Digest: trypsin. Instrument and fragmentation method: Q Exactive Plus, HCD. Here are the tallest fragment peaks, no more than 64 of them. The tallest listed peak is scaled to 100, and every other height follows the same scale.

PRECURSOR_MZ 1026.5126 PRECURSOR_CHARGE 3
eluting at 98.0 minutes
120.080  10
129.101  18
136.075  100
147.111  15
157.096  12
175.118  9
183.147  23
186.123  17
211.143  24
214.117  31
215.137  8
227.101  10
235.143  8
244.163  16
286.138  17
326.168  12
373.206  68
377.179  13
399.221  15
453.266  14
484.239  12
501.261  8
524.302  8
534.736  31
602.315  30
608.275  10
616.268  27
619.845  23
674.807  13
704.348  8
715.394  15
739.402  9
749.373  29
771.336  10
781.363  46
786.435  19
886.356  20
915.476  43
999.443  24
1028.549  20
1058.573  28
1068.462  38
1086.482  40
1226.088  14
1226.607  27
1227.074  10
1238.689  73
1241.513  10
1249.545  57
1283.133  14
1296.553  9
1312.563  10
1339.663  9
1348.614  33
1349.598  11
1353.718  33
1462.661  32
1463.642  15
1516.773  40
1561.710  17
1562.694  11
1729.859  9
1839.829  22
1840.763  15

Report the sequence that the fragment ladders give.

Precursor (3+) at m/z 1026.5126: neutral mass 3076.516 Da.

The y-ion series, read from the C-terminus, with a start of 19.018 (water plus a proton):
y1 147.111: +128.093 = K
y3 373.206: +226.095 = a gap (could be E + P, in either order)
y4 501.261: +128.055 = Q
y5 602.315: +101.054 = T
y6 715.394: +113.079 = L/I
y7 786.435: +71.041 = A
y8 915.476: +129.041 = E
y9 1028.549: +113.073 = L/I
y11 1238.689: +210.140 = a gap (could be L/I + P, in either order)
y12 1353.718: +115.029 = D
y13 1516.773: +163.055 = Y
Remainder from the last y ion to MH+: 1560.75 = a stretch that the mass alone does not identify

From the N-terminus, the b series, with one proton (1.007) as its origin:
b 608.275: +607.268 = a stretch that the mass alone does not identify
b 771.336: +163.061 = Y
b 886.356: +115.020 = D
b 999.443: +113.087 = L/I
b 1086.482: +87.039 = S
b 1249.545: +163.063 = Y
b 1348.614: +99.069 = V
b 1462.661: +114.047 = N
b 1561.710: +99.049 = V

That gives [607.268]YDLSYVNVYD[210.140]LEALTQ[226.095]K; these steps do not settle the rest. Each L may be isoleucine.

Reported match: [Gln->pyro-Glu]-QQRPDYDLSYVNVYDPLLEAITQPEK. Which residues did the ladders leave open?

The gap of 607.268 is [Gln->pyro-Glu]-QQRPD, calculated 607.271.
The gap of 210.140 is PL, calculated 210.137.
The gap of 226.095 is PE, calculated 226.095.
The whole peptide comes to 3076.503 Da, against 3076.516 measured.

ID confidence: 99%
Fragment matches: Y immonium = 136.075 | y11 = 1238.689 | y3 = 373.206 | b10 = 1249.545 | b13²⁺ = 781.363 | y8 = 915.476 | y13 = 1516.773 | b9 = 1086.482 | b9-H2O = 1068.462 | b11 = 1348.614 | y12 = 1353.718 | b12 = 1462.661 | b9-H2O²⁺ = 534.736 | int. VN = 214.117 | y5 = 602.315 | b10-H2O²⁺ = 616.268 | y21-H2O²⁺ = 1226.607 | b8 = 999.443 | int. PL = 211.143 | y11²⁺ = 619.845 | int. PL-CO = 183.147 | b15 = 1839.829 | b7 = 886.356 | y9 = 1028.549 | y7 = 786.435 | y1-H2O = 129.101 | int. VN-CO = 186.123 | b13 = 1561.710 | y1 = 147.111 | y6 = 715.394 | int. PLLE = 453.266 | b11²⁺ = 674.807 | int. YVN = 377.179 | y4-NH3 = 484.239 | int. DPL = 326.168 | b5 = 608.275 | int. PE = 227.101 | b6 = 771.336 | y15 = 1729.859 | int. PLLEA = 524.302 | int. IT = 215.137 | y4 = 501.261